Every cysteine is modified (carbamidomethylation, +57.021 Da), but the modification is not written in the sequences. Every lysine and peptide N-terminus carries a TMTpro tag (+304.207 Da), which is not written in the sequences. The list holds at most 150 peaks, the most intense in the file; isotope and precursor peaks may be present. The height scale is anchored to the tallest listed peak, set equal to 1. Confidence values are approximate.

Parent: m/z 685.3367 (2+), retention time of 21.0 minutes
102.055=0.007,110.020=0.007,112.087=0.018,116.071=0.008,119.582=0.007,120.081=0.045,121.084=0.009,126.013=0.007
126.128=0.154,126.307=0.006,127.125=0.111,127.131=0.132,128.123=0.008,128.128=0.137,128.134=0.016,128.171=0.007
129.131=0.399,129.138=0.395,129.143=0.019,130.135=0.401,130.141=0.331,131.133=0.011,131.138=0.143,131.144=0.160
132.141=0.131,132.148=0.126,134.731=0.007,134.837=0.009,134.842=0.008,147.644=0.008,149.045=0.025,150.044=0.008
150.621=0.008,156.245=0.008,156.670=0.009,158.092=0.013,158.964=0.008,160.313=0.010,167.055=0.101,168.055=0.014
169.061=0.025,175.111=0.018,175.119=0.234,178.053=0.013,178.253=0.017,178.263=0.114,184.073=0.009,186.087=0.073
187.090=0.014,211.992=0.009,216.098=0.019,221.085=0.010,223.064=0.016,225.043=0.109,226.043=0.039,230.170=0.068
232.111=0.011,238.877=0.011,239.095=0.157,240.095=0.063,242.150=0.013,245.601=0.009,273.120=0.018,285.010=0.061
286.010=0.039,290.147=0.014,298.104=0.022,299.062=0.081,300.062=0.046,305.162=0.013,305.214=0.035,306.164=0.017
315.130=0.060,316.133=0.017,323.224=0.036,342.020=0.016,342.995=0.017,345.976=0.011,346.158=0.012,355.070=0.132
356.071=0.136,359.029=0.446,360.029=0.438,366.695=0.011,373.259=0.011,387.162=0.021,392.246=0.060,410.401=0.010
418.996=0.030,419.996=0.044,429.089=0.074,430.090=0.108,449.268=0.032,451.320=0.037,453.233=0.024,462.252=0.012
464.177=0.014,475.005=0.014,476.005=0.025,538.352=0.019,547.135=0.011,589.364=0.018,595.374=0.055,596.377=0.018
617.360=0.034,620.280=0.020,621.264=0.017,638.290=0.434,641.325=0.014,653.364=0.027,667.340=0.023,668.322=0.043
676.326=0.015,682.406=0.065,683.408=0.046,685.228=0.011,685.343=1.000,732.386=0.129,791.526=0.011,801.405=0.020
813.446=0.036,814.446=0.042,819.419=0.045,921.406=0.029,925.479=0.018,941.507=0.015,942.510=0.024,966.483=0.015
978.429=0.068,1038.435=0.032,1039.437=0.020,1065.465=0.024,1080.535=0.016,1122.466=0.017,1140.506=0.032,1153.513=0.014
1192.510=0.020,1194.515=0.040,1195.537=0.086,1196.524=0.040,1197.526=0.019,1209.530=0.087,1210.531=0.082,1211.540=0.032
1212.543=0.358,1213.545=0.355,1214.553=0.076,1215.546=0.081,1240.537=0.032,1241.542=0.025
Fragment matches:
mz,ion
112.087,imm. R-NH3
120.081,imm. F
121.084,imm. F iso1
126.128,tag reporter
127.125,tag reporter
127.131,tag reporter
128.123,tag reporter
128.128,tag reporter
128.134,tag reporter
129.131,tag reporter
129.138,tag reporter
129.143,tag reporter
130.135,tag reporter
130.141,tag reporter
131.133,tag reporter
131.138,tag reporter
131.144,tag reporter
132.141,tag reporter
132.148,tag reporter
158.092,y1-NH3
175.119,y1
273.120,y2-NH3
290.147,y2
305.214,whole tag
387.162,y3-NH3
392.246,b1
449.268,b2
464.177,internal DSFN
589.364,a4
617.360,b4
620.280,y5-H2O
621.264,y5-NH3
638.290,y5
676.326,p-H2O^2
685.343,p^2
732.386,b5
801.405,b6-H2O
819.419,b6
921.406,y8
966.483,b7
978.429,y9
1080.535,b8
Best match: SGPADSFNDR - 0.99
Modifications: only the fixed ones | Formula: C51[13C]7H89N15[15N]2O21 | Bonds covered: 8 of 9 | Organism: Mus musculus | Precursor neutral mass: 1368.659 Da | Order taken from the database: P3-A4

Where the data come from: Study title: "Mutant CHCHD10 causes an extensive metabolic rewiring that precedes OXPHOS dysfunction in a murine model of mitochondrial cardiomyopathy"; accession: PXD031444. Material from Mus musculus was analysed. Digestion of the proteins employed trypsin. Precursors were fragmented using HCD; instrument: Orbitrap Fusion Lumos.